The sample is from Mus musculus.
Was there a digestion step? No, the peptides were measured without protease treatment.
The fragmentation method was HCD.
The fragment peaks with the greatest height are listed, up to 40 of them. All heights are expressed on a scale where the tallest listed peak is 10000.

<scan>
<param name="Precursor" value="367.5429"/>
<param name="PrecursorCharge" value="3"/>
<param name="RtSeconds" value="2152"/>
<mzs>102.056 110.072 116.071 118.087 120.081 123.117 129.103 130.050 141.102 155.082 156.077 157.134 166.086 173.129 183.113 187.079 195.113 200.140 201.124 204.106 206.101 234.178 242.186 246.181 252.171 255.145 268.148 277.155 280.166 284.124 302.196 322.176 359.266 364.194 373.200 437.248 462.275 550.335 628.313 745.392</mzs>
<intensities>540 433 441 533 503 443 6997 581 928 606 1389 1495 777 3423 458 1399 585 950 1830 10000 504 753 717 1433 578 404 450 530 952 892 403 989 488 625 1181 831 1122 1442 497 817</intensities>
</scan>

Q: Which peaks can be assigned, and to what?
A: 118.09 = y1 | 246.18 = y2 | 359.27 = y3 | 462.28 = y4 | 745.39 = y7 | 373.20 = y7²⁺ | 437.25 = y8²⁺ | 364.19 = y7-H2O²⁺ | 200.14 = a2 | 102.06 = immonium E

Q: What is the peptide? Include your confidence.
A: NLKPGECLKV
Posterior probability: 0.99